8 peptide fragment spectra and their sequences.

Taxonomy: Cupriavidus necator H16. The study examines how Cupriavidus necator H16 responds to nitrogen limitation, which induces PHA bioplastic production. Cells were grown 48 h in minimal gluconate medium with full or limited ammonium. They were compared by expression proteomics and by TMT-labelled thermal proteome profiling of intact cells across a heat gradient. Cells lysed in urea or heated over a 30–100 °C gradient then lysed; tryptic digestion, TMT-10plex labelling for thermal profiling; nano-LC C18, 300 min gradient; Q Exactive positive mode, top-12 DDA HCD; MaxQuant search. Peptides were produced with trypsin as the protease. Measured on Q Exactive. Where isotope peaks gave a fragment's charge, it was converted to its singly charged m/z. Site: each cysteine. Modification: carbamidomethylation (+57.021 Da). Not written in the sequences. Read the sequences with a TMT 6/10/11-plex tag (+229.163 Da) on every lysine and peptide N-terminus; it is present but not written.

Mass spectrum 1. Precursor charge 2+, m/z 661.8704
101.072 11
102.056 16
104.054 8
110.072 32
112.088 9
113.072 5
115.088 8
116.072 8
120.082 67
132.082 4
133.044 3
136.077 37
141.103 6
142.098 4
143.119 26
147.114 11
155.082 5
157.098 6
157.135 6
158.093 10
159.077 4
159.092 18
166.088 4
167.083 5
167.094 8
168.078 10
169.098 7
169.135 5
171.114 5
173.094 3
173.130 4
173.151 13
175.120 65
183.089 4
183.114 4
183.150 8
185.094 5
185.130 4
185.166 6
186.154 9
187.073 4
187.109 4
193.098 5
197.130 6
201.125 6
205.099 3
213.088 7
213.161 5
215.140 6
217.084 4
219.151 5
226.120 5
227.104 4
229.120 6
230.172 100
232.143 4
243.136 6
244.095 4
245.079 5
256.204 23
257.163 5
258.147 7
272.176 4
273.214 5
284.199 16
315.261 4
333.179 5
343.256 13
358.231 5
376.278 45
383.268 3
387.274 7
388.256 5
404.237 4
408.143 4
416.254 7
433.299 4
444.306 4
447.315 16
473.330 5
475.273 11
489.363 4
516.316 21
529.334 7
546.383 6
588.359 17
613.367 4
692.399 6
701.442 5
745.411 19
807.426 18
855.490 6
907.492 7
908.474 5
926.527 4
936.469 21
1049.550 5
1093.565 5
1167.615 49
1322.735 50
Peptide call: WLYDELVR
Estimated probability: 0.99
Annotated peaks: y1 at 175.12, y3 at 387.27, y4 at 516.32, y7 at 907.49, b1 at 416.25, b2 at 529.33, b3 at 692.40, b4 at 807.43, b5 at 936.47, b6 at 1049.55, y1-NH3 at 158.09, y2-NH3 at 257.16, a1 at 388.26, a5 at 908.47, parent at 1322.74, int. YDE at 408.14, Imm-E at 102.06, Imm-R-NH3 at 112.09, Imm-Y at 136.08, Imm-W at 159.09, tag ion at 230.17

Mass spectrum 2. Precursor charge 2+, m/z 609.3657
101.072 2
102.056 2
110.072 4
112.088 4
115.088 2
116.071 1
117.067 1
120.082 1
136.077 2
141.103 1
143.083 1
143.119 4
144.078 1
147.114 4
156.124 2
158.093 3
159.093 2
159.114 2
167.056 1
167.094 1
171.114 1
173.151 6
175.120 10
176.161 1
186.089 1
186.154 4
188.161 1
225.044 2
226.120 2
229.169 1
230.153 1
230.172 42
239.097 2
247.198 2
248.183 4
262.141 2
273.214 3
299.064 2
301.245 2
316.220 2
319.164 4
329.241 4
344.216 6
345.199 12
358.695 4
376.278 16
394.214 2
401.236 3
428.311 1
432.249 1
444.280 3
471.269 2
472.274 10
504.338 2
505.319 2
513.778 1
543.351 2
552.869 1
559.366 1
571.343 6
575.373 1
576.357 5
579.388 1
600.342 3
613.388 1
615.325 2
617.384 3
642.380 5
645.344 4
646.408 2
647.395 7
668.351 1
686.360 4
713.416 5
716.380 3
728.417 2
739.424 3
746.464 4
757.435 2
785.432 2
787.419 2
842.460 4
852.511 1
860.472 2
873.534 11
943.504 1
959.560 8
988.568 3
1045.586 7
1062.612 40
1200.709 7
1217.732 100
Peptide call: NGAVAAQ(deam)K
Estimated probability: 0.99
Annotated peaks: y1 at 376.28, y2 at 505.32, y3 at 576.36, y4 at 647.40, y5 at 746.46, b1 at 344.22, b2 at 401.24, b3 at 472.27, b4 at 571.34, b5 at 642.38, b6 at 713.42, b7 at 842.46, a1 at 316.22, a3 at 444.28, a4 at 543.35, parent at 1217.73, tag ion at 230.17

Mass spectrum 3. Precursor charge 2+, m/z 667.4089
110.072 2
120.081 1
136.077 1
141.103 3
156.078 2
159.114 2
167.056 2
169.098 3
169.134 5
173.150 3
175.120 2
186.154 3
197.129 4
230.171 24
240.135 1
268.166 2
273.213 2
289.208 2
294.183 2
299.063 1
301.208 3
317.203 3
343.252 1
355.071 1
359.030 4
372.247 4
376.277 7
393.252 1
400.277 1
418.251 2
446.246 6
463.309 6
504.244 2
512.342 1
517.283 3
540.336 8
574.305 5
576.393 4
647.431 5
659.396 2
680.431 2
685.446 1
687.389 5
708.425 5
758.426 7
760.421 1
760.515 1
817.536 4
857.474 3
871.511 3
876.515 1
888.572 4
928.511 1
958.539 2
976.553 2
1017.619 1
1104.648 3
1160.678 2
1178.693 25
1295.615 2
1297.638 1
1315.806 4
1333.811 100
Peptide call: SEAGLALSK
Estimated probability: 0.99
Annotated peaks: y1 at 376.28, y2 at 463.31, y3 at 576.39, y4 at 647.43, y5 at 760.52, y6 at 817.54, y7 at 888.57, y8 at 1017.62, b1 at 317.20, b2 at 446.25, b3 at 517.28, b4 at 574.31, b5 at 687.39, b6 at 758.43, b7 at 871.51, b8 at 958.54, y5-NH3^2 at 372.25, a1 at 289.21, a2 at 418.25, a5 at 659.40, parent at 1333.81, tag ion at 230.17

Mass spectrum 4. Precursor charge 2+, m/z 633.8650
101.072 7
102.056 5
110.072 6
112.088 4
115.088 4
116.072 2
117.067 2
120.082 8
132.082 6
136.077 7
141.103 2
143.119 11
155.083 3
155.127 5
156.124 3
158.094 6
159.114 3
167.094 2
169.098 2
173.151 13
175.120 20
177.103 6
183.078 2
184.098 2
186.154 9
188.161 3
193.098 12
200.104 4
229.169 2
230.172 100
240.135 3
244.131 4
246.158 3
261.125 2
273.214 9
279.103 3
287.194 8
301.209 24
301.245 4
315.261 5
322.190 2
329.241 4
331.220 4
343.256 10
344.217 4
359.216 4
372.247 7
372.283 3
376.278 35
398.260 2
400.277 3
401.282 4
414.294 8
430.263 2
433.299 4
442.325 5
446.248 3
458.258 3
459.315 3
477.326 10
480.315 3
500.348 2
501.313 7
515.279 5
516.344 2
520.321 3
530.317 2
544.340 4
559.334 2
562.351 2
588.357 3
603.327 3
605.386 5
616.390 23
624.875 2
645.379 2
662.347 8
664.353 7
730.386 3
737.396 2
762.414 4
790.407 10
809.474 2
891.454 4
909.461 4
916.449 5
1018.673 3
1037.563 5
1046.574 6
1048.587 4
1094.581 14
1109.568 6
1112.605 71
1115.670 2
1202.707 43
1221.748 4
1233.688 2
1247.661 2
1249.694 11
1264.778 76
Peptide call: GGNGFQTK
Estimated probability: 0.90
Annotated peaks: y1 at 376.28, y2 at 477.33, y3 at 605.39, y5 at 809.47, b1 at 287.19, b2 at 344.22, b3 at 458.26, b4 at 515.28, b5 at 662.35, b6 at 790.41, b7 at 891.45, y2-H2O at 459.32, y3-NH3 at 588.36, a3 at 430.26, a6 at 762.41, Imm-Q at 101.07, Imm-F at 120.08, tag ion at 230.17

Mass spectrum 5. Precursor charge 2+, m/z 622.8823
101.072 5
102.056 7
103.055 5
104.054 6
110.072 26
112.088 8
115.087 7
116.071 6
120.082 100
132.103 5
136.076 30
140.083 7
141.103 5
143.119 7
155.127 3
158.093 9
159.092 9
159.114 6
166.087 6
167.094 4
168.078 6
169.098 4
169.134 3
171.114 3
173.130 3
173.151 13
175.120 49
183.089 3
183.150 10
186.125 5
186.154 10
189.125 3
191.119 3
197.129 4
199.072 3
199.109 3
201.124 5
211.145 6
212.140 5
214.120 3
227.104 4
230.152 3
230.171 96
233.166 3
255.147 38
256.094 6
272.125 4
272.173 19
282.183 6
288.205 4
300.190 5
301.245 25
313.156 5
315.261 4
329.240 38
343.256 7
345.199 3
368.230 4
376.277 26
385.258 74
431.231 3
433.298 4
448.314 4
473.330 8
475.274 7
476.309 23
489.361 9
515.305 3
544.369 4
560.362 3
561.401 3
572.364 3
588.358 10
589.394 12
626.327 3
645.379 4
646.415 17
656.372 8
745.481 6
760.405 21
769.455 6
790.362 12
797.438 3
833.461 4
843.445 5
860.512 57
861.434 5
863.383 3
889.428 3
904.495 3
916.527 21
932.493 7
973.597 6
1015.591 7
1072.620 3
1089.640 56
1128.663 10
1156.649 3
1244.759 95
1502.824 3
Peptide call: VFIGVDLPR
Estimated probability: 0.99
Annotated peaks: y1 at 175.12, y2 at 272.17, y3 at 385.26, y6 at 656.37, y7 at 769.46, y8 at 916.53, b1 at 329.24, b2 at 476.31, b3 at 589.39, b4 at 646.42, b5 at 745.48, b6 at 860.51, b7 at 973.60, y1-NH3 at 158.09, y2-NH3 at 255.15, y3-NH3 at 368.23, a1 at 301.25, a2 at 448.31, a3 at 561.40, parent at 1244.76, int. IG-CO at 143.12, int. IG at 171.11, int. LP-CO at 183.15, int. LP at 211.15, int. GVD at 272.13, Imm-R-NH3 at 112.09, Imm-F at 120.08, tag ion at 230.17

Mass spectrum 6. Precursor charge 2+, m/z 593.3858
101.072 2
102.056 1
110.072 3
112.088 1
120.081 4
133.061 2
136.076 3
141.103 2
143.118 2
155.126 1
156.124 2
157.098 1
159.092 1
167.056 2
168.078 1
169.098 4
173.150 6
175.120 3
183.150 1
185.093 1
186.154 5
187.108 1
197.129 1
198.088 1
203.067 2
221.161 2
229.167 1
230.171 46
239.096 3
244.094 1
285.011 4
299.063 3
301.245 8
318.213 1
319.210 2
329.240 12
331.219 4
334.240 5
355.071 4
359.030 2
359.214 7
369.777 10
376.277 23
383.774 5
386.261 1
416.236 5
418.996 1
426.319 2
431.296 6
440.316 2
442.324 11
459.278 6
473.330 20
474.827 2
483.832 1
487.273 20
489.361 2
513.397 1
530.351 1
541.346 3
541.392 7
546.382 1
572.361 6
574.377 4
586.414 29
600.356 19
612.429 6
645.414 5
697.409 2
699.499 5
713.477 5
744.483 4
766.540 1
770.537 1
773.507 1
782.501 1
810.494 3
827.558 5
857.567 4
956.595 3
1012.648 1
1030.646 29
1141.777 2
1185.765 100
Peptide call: EGALPIK
Estimated probability: 0.99
Annotated peaks: y1 at 376.28, y2 at 489.36, y3 at 586.41, y4 at 699.50, y5 at 770.54, y6 at 827.56, b1 at 359.21, b2 at 416.24, b3 at 487.27, b4 at 600.36, b5 at 697.41, b6 at 810.49, a1 at 331.22, a3 at 459.28, a4 at 572.36, a6 at 782.50, parent at 1185.77, Imm-E at 102.06, tag ion at 230.17

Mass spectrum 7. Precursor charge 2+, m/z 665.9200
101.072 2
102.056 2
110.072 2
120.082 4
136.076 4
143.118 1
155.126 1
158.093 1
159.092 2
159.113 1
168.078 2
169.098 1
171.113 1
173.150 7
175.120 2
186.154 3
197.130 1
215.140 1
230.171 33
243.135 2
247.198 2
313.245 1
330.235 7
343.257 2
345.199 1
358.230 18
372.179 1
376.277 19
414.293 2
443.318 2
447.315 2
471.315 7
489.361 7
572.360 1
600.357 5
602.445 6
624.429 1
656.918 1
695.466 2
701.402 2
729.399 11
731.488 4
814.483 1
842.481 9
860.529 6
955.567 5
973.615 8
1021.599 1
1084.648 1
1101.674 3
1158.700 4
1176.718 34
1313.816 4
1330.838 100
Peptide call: QIEELLK
Estimated probability: 0.99
Annotated peaks: y1 at 376.28, y2 at 489.36, y3 at 602.45, y4 at 731.49, y5 at 860.53, y6 at 973.62, b1 at 358.23, b2 at 471.32, b3 at 600.36, b4 at 729.40, b5 at 842.48, b6 at 955.57, a1 at 330.24, a2 at 443.32, a3 at 572.36, a4 at 701.40, parent-H2O^2 at 656.92, parent at 1330.84, int. IEE at 372.18, Imm-Q at 101.07, Imm-E at 102.06, tag ion at 230.17

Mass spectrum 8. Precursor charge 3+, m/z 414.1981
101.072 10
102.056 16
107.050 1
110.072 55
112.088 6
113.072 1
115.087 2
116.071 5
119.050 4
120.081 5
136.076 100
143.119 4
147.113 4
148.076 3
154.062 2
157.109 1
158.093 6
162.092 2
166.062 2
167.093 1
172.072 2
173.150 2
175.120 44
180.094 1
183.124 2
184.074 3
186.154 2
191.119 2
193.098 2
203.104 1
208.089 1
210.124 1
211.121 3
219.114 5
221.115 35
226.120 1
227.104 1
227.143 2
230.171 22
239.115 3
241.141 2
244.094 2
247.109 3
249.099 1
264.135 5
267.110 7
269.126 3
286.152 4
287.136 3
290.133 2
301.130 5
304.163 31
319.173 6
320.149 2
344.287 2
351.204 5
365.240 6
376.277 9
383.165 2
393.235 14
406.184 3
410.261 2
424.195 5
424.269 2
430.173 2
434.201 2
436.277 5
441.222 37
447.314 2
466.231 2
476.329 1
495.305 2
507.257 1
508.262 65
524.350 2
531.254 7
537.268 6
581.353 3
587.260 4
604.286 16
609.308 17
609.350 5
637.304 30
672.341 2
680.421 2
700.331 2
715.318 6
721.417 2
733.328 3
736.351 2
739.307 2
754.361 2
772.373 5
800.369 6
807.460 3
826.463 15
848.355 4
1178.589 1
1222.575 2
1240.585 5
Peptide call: YDEYHER
Estimated probability: 0.99
Annotated peaks: y1 at 175.12, y2 at 304.16, y3 at 441.22, y3^2 at 221.12, y4 at 604.29, y5 at 733.33, y6 at 848.36, b1 at 393.24, b2 at 508.26, b3 at 637.30, b4 at 800.37, y1-H2O at 157.11, y1-NH3 at 158.09, y2-H2O at 286.15, y2-NH3 at 287.14, y3-NH3 at 424.20, y4-NH3 at 587.26, y5-H2O at 715.32, a1 at 365.24, a3 at 609.31, a4 at 772.37, parent at 1240.59, int. HE-CO at 239.12, int. HE-H2O at 249.10, int. HE at 267.11, int. YH at 301.13, int. EYH at 430.17, Imm-E at 102.06, Imm-H at 110.07, Imm-R-NH3 at 112.09, Imm-Y at 136.08, tag ion at 230.17